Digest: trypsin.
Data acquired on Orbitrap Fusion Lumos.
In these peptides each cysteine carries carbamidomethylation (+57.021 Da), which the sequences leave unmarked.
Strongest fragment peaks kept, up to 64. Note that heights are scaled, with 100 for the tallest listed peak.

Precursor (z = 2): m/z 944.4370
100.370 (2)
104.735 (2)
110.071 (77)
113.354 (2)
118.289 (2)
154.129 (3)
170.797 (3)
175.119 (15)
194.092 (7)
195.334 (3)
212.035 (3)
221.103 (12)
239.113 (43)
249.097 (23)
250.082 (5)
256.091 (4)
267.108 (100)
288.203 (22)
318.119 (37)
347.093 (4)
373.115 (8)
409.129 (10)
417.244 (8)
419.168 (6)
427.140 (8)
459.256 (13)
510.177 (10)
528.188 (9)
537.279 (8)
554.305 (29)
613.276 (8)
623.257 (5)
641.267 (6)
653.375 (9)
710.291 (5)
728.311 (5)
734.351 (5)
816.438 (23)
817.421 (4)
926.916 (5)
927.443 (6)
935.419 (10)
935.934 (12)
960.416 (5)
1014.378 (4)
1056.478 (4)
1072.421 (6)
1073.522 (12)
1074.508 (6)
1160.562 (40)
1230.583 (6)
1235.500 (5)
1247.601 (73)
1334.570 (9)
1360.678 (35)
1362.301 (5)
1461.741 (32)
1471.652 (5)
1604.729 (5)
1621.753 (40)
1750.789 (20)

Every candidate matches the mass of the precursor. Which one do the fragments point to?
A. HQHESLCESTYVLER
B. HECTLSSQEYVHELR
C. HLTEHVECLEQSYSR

B; HECTLSSQEYVHELR.

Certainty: high, 99%
Peaks accounted for: b2 at 267.108; H immonium at 110.071; y10 at 1247.601; a2 at 239.113; y13 at 1621.753; y9 at 1160.562; y11 at 1360.678; y12 at 1461.741; y4 at 554.305; y6 at 816.438; b2-H2O at 249.097; y2 at 288.203; y14 at 1750.789; y1 at 175.119; y8 at 1073.522; prec-NH3 2+ at 935.934; b3-H2O at 409.129; prec-H2O 2+ at 935.419; b4-H2O at 510.177; b4 at 528.188; y5 at 653.375; b11 at 1334.570; y8 2+ at 537.279; a5 at 613.276; y3 at 417.244; b3 at 427.140; y10-NH3 at 1230.583; b9 at 1072.421; b5 at 641.267; y13-NH3 at 1604.729; b12 at 1471.652; b5-H2O at 623.257; b6-H2O at 710.291; b10 at 1235.500; b6 at 728.311